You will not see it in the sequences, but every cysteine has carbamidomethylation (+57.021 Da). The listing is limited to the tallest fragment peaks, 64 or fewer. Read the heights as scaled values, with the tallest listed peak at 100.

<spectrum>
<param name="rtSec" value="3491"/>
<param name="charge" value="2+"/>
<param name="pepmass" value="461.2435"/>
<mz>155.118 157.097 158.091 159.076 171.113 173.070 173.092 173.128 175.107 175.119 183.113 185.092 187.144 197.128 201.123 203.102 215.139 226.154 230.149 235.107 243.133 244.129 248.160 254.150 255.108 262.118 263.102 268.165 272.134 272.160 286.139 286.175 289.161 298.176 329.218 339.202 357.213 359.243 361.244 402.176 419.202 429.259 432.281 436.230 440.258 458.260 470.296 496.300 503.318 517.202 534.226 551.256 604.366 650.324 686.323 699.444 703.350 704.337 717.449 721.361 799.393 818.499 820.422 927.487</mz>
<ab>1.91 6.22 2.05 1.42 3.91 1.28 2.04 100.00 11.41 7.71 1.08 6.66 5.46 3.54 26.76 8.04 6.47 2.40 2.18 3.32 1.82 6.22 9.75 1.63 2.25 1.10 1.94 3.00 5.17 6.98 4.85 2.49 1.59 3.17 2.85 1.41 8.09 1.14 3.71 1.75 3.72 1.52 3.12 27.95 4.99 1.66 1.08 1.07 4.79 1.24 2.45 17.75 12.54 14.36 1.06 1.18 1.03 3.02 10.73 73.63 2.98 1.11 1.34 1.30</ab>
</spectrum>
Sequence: TVAVDFNR (prob. 99%)
Matched intensity: 67%; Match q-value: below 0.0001; Protein's organism: Ruegeria pomeroyi; Residues whose order the peaks leave open: none
Fragment ions: 175.119 y1+, 289.161 y2+, 436.230 y3+, 551.256 y4+, 650.324 y5+, 721.361 y6+, 820.422 y7+, 201.123 b2+, 272.160 b3+, 158.091 y1-NH3+, 272.134 y2-NH3+, 419.202 y3-NH3+, 534.226 y4-NH3+, 703.350 y6-H2O+, 704.337 y6-NH3+, 183.113 b2-H2O+, 254.150 b3-H2O+, 173.128 a2+, 171.113 VA internal, 235.107 DF-CO internal, 262.118 FN internal, 263.102 DF internal, 286.139 AVD internal

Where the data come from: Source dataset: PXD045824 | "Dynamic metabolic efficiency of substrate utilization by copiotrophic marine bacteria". Organisms in this study: Alteromonas macleodii and Ruegeria pomeroyi DSS-3. Proteins were proteolysed with trypsin. Tandem mass spectra were obtained on Orbitrap Fusion.